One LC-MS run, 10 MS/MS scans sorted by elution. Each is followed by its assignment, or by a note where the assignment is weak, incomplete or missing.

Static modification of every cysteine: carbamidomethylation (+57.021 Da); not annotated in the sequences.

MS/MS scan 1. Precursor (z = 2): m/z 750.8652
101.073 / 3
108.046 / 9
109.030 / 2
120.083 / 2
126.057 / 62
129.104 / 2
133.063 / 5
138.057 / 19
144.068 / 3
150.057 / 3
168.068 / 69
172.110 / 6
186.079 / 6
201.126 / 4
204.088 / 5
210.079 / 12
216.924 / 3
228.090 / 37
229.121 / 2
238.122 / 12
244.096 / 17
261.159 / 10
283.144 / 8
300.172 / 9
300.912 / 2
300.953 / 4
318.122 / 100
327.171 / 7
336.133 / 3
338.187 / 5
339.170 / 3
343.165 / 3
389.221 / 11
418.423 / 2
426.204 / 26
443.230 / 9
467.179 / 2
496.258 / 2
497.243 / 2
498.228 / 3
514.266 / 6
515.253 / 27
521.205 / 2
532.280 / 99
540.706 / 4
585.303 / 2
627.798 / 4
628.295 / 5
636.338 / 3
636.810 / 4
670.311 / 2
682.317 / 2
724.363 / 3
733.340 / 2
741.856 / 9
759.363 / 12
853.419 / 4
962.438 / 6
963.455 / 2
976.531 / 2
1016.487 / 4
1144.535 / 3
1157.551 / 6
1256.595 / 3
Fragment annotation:
741.86: precursor-H2O++
338.19: y2
628.30: y9-NH3++
1016.49: y7
201.13: a2
853.42: y6
627.80: y9-H2O++
636.81: y9++
724.36: y5
339.17: b3-H2O
101.07: immonium Q
1144.54: y8
229.12: b2
ID: EVQQYEKEEYR
How sure: 0.90
Mods: none | Precursor neutral mass: 1499.716 Da | Order taken from the database: E1-V2, K7-E9, Y10-R11

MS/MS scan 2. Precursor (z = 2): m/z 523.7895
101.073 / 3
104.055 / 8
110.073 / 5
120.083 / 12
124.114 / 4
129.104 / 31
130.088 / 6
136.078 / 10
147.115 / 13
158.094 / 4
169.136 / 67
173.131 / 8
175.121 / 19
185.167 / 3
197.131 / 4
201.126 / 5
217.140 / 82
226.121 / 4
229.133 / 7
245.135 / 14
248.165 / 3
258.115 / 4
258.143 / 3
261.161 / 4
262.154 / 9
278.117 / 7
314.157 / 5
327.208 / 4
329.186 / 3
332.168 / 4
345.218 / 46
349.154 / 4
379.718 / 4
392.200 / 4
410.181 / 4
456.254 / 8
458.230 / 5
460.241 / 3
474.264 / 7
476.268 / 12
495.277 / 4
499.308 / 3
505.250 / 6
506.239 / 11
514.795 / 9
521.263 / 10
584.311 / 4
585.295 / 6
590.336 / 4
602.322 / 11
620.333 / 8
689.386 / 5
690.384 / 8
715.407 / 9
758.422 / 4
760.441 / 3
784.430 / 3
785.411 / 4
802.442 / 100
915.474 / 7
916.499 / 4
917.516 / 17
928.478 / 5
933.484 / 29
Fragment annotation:
802.44: y7
217.14: a2
345.22: y3
129.10: y1-H2O
933.48: y8
245.14: b2
147.12: y1
602.32: y5
715.41: y6
104.06: immonium M
173.13: internal SL-CO
456.25: y4-H2O
474.26: y4
915.47: y8-H2O
585.30: y5-NH3
130.09: y1-NH3
201.13: internal SL
314.16: b3-H2O
458.23: internal SLQE
327.21: y3-H2O
332.17: b3
584.31: y5-H2O
785.41: y7-NH3
784.43: y7-H2O
101.07: immonium Q
329.19: internal SLQ
248.17: y2
ID: IMSLQEPTK
How sure: 0.99
Mods: none | Precursor neutral mass: 1045.564 Da | Order taken from the database: none

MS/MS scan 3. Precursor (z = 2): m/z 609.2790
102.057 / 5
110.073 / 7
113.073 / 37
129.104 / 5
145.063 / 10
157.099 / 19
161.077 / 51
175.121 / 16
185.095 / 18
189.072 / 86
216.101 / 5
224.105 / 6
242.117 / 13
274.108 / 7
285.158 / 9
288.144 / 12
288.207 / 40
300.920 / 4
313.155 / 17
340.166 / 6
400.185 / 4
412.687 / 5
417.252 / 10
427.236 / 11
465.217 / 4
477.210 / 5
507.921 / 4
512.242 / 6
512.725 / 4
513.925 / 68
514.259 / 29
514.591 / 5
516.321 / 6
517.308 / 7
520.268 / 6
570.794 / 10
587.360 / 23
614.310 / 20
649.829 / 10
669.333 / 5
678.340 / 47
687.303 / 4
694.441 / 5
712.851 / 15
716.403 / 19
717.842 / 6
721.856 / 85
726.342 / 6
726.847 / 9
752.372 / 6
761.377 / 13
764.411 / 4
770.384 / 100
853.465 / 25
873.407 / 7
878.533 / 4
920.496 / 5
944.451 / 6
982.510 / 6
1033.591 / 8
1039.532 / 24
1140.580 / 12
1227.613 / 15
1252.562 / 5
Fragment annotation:
145.06: b2
274.11: b3
873.41: y7
726.34: y6
512.24: y4
944.45: y8
129.10: y1-H2O
102.06: immonium E
ID: SGEAFDVSYDK
How sure: 0.90
Mods: none | Precursor neutral mass: 1216.543 Da | Order taken from the database: S1-G2, D6-V7, S8-K11
Likely co-fragmented peptide: GMVPSGASTGEHEAVELR, charge 3, m/z 609.64; its peaks: y1 175.12, b2 189.07, b3 288.14, y2 288.21, y3 417.25, y4 516.32, y5 587.36, y6 716.40, y7 853.47, y8 982.51, y9 1039.53, y10 1140.58, y11 1227.61

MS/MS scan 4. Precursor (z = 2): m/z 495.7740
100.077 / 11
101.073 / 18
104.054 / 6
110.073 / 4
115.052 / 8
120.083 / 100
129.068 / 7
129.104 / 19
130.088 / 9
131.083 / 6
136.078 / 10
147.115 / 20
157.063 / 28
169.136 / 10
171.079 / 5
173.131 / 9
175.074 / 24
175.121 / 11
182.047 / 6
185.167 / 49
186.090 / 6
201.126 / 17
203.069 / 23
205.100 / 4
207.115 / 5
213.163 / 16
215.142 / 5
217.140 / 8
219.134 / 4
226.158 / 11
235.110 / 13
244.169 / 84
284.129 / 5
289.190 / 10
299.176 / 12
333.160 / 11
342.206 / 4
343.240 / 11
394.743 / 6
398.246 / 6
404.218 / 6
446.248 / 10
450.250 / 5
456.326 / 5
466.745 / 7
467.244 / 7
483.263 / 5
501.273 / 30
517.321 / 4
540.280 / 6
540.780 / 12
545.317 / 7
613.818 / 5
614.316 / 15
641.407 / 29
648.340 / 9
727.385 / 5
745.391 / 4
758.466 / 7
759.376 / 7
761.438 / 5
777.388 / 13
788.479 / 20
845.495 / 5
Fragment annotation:
120.08: immonium F
244.17: y2
641.41: y6
175.07: a2
203.07: b2
147.12: y1
788.48: y7
129.10: y1-H2O
101.07: immonium Q
299.18: internal GQI
333.16: internal FGQ
343.24: y3
226.16: y2-H2O
446.25: internal FGQI
130.09: y1-NH3
398.25: internal GQIV
394.74: y7++
456.33: y4
ID: SDFGQIVPK
How sure: 0.99
Mods: none | Precursor neutral mass: 989.533 Da | Order taken from the database: S1-D2, G4-Q5

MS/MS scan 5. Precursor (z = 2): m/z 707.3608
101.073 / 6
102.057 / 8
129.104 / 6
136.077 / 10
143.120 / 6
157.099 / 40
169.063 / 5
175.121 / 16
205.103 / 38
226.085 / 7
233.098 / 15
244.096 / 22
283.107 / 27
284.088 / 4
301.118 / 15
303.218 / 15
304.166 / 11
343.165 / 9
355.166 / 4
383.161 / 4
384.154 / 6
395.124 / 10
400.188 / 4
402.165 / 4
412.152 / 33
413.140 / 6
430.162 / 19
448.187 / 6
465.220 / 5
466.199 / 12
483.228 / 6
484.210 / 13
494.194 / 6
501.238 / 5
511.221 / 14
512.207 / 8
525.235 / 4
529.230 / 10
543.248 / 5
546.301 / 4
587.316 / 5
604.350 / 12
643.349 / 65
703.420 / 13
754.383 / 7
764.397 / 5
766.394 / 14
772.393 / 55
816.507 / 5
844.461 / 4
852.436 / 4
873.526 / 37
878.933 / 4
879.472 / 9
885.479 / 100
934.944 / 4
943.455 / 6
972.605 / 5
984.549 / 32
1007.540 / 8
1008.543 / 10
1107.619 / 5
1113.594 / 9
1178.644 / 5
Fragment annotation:
885.48: y7
643.35: y5
772.39: y6
412.15: b4-H2O
984.55: y8
283.11: b3-H2O
244.10: internal NE
430.16: b4
175.12: y1
301.12: b3
511.22: b5-H2O
304.17: y2
529.23: b5
1113.59: y9
343.17: internal NEV
512.21: b5-NH3
102.06: a1
226.09: internal NE-H2O
754.38: y6-H2O
413.14: b4-NH3
501.24: a5
169.06: b2-H2O
400.19: internal GNEV
402.17: a4
284.09: b3-NH3
ID: EGNEVIEPLEER
How sure: 0.90
Mods: none | Precursor neutral mass: 1412.707 Da | Order taken from the database: E1-N3, P8-E10

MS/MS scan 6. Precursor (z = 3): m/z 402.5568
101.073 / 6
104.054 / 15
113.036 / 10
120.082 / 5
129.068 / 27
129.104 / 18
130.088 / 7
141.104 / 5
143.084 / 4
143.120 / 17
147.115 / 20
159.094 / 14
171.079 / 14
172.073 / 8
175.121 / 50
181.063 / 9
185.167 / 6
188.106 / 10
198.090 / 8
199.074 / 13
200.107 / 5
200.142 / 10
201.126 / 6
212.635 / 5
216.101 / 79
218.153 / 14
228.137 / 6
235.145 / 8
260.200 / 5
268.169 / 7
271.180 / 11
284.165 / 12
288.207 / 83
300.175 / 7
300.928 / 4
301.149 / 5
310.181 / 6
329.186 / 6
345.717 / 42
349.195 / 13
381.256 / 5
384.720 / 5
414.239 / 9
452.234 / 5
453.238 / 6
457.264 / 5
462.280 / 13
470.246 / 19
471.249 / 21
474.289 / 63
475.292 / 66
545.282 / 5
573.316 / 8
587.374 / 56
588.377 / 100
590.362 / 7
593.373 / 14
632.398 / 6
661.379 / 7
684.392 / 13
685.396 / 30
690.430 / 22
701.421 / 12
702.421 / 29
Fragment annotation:
147.12: y1
129.10: y1-H2O
104.05: immonium M
218.15: y2
349.20: y3
462.28: y4
200.14: y2-H2O
414.24: b4
573.32: y5-NH3
661.38: y6
130.09: y1-NH3
101.07: immonium Q
201.13: y2-NH3
545.28: b5
ID: GKDIMAQIMAK
How sure: 0.90
Mods: none | Precursor neutral mass: 1204.649 Da | Order taken from the database: G1-I4, A6-Q7

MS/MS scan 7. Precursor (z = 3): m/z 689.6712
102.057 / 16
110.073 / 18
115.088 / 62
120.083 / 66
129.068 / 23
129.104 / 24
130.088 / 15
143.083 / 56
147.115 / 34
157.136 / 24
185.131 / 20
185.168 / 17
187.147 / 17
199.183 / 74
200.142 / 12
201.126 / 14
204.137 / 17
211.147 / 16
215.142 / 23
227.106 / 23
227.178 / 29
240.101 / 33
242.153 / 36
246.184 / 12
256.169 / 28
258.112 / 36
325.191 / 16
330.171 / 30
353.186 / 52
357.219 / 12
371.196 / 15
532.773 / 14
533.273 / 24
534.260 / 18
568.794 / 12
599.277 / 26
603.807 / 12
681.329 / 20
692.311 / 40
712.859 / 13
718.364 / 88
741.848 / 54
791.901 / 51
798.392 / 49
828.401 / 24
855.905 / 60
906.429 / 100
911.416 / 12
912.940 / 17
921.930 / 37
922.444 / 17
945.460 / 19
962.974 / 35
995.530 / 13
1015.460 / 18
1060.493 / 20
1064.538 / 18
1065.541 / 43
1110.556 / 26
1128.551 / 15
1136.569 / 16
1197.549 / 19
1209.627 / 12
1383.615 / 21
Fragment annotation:
906.43: y16++
120.08: immonium F
115.09: a2
855.91: y15++
143.08: b2
741.85: y13++
798.39: y7
692.31: y12++
962.97: y17++
147.12: y1
330.17: internal LTD
256.17: b3
599.28: y10++
129.10: y1-H2O
157.14: internal AL-CO
215.14: internal LT
1383.62: y12
1060.49: y9
185.13: internal AL
945.46: y8
1197.55: y10
110.07: immonium H
187.15: internal LT-CO
102.06: immonium E
130.09: y1-NH3
911.42: b17++
246.18: y2
357.22: b4
ID: AALTDIVGEHDFSSFCAVK
How sure: 0.90
Mods: only the fixed ones | Precursor neutral mass: 2065.992 Da | Order taken from the database: D5-I6, G8-E9, S13-A17
Likely co-fragmented peptide: EQLIFPEVDYDTVDKVR, charge 3, m/z 689.36; its peaks: b2 258.11, b3 371.20, y8 995.53, y9 1110.56, y10 1209.63

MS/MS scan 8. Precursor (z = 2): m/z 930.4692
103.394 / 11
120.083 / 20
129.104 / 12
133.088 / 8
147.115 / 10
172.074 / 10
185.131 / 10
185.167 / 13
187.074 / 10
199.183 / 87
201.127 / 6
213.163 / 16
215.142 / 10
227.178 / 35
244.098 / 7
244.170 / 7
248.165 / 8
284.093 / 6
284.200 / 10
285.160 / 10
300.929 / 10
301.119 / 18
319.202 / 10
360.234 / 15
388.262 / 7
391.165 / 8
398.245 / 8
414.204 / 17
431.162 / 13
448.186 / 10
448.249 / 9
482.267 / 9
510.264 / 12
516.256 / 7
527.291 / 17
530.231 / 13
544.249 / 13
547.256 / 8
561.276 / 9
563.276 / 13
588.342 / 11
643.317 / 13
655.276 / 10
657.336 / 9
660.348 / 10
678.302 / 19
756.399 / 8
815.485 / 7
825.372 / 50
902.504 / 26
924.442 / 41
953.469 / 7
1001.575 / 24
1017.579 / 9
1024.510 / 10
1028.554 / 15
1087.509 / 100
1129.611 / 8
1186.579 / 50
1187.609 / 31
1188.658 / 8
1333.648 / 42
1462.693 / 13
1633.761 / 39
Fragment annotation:
1087.51: y9
199.18: a2
825.37: y7
1186.58: y10
1333.65: y11
924.44: y8
1633.76: y14
227.18: b2
120.08: immonium F
678.30: y6
301.12: internal GNE
527.29: b5
414.20: internal IGNE
1462.69: y12
563.28: y5
510.26: b5-NH3
129.10: y1-H2O
147.12: y1
448.19: internal GNEF
285.16: internal IGN
284.20: b3
172.07: internal GN
319.20: y3
657.34: b6-NH3
448.25: y4
398.25: b4
756.40: b7-NH3
391.17: internal NEF
248.17: y2
244.10: internal NE
ID: IIGNEFVYVFDDEATK
How sure: 0.99
Mods: none | Precursor neutral mass: 1858.924 Da | Order taken from the database: none

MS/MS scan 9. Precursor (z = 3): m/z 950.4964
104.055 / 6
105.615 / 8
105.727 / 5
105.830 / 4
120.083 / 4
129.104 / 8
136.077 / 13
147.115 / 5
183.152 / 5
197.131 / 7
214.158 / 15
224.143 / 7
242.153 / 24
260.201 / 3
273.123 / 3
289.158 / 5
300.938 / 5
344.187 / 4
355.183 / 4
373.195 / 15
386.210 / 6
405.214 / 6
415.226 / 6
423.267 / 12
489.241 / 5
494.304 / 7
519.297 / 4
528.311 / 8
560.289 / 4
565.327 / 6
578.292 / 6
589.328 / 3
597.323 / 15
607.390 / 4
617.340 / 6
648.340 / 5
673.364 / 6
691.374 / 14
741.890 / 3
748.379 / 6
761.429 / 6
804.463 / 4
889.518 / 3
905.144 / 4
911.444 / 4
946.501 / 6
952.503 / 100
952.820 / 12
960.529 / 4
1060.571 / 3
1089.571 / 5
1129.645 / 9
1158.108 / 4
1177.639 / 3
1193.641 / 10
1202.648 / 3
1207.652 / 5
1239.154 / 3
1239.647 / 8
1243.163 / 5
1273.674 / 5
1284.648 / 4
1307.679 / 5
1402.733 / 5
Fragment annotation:
242.15: b2
597.32: y11++
373.20: b3
214.16: a2
136.08: immonium Y
1193.64: y11
1129.65: y11-CH4SO
129.10: y1-H2O
1239.65: y21++ M+1
224.14: b2-H2O
565.33: b5-H2O
617.34: internal PIYDK
104.06: immonium M
489.24: internal PIYD
147.12: y1
355.18: b3-H2O
260.20: y2
1239.15: y21++
ID: QLMPIYDKPMIYYPM[Oxidation]STLM[Oxidation]LAGIK
How sure: 0.50
Not ruled out: another sequence or form (0.50)
Precursor neutral mass: 2848.467 Da
Likely co-fragmented peptide: ASNLIEALESQNLISGNK, charge 2, m/z 951.02; its peaks: b3 273.12, b4 386.21, y4 405.21, y9 960.53, y10 1089.57, y11 1202.65, y13 1402.73

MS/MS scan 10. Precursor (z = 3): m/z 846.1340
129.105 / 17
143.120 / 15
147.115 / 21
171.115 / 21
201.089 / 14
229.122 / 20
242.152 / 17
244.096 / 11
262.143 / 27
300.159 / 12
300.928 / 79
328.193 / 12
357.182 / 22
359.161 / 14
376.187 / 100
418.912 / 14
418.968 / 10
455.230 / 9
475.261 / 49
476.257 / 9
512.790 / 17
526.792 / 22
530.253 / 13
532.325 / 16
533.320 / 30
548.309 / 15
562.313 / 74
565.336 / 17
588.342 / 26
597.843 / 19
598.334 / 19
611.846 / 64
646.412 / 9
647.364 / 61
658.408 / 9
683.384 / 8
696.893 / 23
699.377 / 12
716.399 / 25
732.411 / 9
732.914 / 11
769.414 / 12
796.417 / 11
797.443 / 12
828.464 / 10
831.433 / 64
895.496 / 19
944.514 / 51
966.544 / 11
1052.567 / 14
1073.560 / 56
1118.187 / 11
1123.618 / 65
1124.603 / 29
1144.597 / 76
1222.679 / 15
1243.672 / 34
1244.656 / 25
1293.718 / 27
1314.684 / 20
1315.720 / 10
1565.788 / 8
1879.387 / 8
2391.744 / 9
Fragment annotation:
376.19: y3
1144.60: y10
562.31: b11++
1123.62: b11
611.85: b12++
831.43: y7
647.36: b13++
1073.56: y9
944.51: y8
475.26: y4
1243.67: y11
262.14: y2
1293.72: b13
588.34: y5
716.40: y6
696.89: b14++
357.18: internal LDQ
526.79: b10++
171.12: internal VA
147.12: y1
229.12: b2
242.15: internal QL
129.11: y1-H2O
1222.68: b12
143.12: internal VA-CO
1052.57: b10
359.16: y3-NH3
201.09: internal AE
530.25: b5
328.19: b3
300.16: internal VAE
699.38: y6-NH3
732.91: b15++ M+1
244.10: internal DQ
732.41: b15++
ID: LDVSDKPTPVAVAVAELDQLVNDK
How sure: 0.99
Mods: none | Precursor neutral mass: 2535.380 Da | Order taken from the database: L1-D2, S4-D5, K6-V10

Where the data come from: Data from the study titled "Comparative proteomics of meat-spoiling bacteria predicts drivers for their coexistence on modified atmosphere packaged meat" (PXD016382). The peptides come from proteins digested with trypsin. The mass spectrometer used was Q Exactive HF-X, with HCD as the fragmentation method.